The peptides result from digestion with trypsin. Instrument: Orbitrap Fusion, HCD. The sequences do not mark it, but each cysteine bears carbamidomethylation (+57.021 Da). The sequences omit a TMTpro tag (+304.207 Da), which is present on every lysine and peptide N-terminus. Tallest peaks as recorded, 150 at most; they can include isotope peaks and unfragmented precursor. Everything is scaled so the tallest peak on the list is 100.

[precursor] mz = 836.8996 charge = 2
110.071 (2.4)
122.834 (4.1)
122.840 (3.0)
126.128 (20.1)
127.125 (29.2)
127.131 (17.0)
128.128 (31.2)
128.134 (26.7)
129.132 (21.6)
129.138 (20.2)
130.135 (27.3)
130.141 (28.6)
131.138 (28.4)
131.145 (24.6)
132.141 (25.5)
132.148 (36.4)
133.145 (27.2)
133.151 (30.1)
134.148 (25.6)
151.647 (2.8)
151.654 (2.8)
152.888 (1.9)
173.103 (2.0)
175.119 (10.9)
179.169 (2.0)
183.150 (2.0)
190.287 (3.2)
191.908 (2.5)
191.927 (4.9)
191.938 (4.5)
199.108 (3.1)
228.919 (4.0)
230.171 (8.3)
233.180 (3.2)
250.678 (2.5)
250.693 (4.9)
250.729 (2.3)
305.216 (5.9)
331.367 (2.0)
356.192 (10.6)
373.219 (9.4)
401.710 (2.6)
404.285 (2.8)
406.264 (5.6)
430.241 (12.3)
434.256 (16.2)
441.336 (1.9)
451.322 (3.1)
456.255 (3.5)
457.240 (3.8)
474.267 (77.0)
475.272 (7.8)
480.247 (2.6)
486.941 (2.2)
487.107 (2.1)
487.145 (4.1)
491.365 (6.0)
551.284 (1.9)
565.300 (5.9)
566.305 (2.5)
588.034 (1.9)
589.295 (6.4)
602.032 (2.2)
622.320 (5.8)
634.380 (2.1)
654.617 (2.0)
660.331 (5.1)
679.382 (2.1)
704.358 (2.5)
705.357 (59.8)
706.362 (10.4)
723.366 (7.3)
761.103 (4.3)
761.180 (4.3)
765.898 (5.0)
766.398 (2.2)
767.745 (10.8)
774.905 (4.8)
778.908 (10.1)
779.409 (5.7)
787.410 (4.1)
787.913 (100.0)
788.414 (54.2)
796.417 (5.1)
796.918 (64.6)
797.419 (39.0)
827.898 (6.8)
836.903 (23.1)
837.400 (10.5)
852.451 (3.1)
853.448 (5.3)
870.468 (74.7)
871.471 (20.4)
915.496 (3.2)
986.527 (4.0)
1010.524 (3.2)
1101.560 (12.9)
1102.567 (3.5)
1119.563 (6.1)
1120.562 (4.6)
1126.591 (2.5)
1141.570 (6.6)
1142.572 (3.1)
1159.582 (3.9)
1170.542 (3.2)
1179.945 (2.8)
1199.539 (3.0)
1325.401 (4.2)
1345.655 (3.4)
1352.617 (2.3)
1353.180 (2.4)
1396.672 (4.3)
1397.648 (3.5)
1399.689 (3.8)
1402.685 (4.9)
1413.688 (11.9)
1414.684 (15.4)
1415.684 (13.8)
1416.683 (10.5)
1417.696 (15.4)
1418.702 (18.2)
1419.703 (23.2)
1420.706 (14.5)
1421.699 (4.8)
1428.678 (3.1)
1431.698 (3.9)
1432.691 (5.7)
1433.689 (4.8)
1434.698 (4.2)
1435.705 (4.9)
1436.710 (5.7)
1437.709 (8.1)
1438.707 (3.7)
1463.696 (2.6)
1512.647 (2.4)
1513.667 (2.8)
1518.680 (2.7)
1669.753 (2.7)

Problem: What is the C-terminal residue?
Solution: Residue: arginine (R).

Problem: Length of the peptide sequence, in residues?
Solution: Residue count: 12.

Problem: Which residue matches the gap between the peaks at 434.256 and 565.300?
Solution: The step is 131.044; methionine (M) has residue mass 131.040 and matches it.

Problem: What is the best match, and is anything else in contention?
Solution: EMGT[Phospho]PLADTPTR
Assignment confidence: secure

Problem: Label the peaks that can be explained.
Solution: 126.128 = reporter; 127.125 = reporter; 127.131 = reporter; 128.128 = reporter; 128.134 = reporter; 129.132 = reporter; 129.138 = reporter; 130.135 = reporter; 130.141 = reporter; 131.138 = reporter; 131.145 = reporter; 132.141 = reporter; 132.148 = reporter; 133.145 = reporter; 133.151 = reporter; 134.148 = reporter; 175.119 = y1+; 199.108 = internal TP; 305.216 = intact tag; 356.192 = y3-NH3+; 373.219 = y3+; 406.264 = a1+; 434.256 = b1+; 456.255 = y4-H2O+; 457.240 = y4-NH3+; 474.267 = y4+; 475.272 = y4+ M+1; 565.300 = b2+; 566.305 = b2+ M+1; 589.295 = y5+; 622.320 = b3+; 660.331 = y6+; 705.357 = b4-H3PO4+; 706.362 = b4-H3PO4+ M+1; 787.913 = precursor-H3PO4++; 788.414 = precursor-H3PO4++ M+1; 827.898 = precursor-H2O++; 836.903 = precursor++; 837.400 = precursor++ M+1; 852.451 = y8-H2O+; 853.448 = y8-NH3+; 870.468 = y8+; 871.471 = y8+ M+1; 915.496 = b6-H3PO4+; 986.527 = b7-H3PO4+; 1010.524 = y10-H3PO4+; 1101.560 = b8-H3PO4+; 1102.567 = b8-H3PO4+ M+1; 1141.570 = y11-H3PO4+; 1142.572 = y11-H3PO4+ M+1; 1199.539 = b8+; 1397.648 = b10+

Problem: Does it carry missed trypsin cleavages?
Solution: Missed sites: 0.

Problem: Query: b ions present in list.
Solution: b1, b2, b3, b8 and b10.

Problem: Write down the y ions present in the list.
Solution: y1, y3, y4, y5, y6 and y8.